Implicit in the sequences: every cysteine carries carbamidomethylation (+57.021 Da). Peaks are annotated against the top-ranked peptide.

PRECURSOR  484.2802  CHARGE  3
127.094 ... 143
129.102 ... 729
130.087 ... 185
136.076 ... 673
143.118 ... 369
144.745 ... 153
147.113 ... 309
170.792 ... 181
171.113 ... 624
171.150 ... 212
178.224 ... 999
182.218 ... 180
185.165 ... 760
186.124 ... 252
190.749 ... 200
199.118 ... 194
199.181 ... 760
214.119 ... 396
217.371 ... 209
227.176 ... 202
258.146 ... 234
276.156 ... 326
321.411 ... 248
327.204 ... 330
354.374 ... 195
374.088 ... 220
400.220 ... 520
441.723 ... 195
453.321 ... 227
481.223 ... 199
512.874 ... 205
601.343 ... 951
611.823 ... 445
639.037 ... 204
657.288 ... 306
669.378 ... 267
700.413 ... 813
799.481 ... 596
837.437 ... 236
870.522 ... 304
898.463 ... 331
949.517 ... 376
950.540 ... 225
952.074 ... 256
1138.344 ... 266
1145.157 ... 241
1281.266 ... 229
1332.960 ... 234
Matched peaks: y1-H2O = 129.102; y1-NH3 = 130.087; y1 = 147.113; a2 = 199.181; b2 = 227.176; y2-H2O = 258.146; y2 = 276.156; y5 = 657.288; y11(2+) = 669.378; y7 = 898.463
Proposed sequence: IINVILKHEDEK, confident, 99%
Calculated mass: 1449.8191 Da
Error: -0.2 ppm
Matched intensity: 22%
Backbone bonds with an ion: 6 of 11
Protein: Dynein heavy chain, putative (PBANKA_0601200, A0A509AER1)
Protein positions: 4420-4431
Precursor neutral mass: 1449.819 Da
Order not shown by the fragments: N3-I5, L6-K7, H8-D10

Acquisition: Species: Plasmodium berghei ANKA. Sample conditions: strain: ANKA. Enzyme used for proteolysis: trypsin. Instrument for these spectra: Orbitrap Fusion Lumos.